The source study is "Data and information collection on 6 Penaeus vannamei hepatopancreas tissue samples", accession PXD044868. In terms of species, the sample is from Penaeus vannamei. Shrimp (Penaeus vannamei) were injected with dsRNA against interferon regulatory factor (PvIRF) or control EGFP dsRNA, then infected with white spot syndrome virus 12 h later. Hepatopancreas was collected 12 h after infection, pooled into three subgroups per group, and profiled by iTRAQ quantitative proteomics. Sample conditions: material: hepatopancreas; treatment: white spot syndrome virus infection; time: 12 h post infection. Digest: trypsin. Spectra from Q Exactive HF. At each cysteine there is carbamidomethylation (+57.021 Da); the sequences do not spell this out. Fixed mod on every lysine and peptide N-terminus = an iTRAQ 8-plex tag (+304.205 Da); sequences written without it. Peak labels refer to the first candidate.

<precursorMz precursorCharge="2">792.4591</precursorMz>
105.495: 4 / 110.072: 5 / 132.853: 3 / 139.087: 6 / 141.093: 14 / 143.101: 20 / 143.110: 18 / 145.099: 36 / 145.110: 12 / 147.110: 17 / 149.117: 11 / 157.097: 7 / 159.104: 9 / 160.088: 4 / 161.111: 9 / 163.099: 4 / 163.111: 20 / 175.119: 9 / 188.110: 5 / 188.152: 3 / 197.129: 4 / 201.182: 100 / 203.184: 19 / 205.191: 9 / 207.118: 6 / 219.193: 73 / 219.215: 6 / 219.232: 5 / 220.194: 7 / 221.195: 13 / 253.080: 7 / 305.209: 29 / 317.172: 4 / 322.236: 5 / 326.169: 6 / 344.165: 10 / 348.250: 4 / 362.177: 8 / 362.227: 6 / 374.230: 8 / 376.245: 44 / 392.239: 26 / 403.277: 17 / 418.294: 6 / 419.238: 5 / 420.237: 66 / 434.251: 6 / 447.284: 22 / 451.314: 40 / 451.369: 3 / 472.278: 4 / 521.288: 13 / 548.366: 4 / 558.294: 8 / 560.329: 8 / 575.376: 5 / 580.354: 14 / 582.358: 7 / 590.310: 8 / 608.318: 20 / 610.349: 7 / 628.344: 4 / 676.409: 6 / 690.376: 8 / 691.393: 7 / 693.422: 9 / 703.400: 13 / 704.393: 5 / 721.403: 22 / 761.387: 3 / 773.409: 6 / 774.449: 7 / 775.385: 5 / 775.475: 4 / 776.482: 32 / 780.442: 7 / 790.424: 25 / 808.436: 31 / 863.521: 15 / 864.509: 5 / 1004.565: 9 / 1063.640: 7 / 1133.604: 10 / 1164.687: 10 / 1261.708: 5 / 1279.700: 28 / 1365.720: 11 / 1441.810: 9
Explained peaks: internal PVE at 326.169 | a1 at 392.239 | b1 at 420.237 | y1 at 451.314 | b2 at 521.288 | y2 at 580.354 | b3-H2O at 590.310 | b3 at 608.318 | b4-H2O at 703.400 | b4 at 721.403 | y4 at 776.482 | a5 at 780.442 | b5-H2O at 790.424 | b5 at 808.436 | y5 at 863.521 | b7 at 1004.565 | y7 at 1063.640 | b8 at 1133.604 | y8 at 1164.687
Ranking:
* DTSLSPVEK, probability 99%
Modified residues: only the fixed ones
Molecular formula: C55[13C]14H118N16[15N]2O23
Calculated mass: 1582.9028 Da
Precursor mass error: +0.6 ppm
Bond coverage: 7 of 8
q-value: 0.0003
Order not shown by the fragments: P6-V7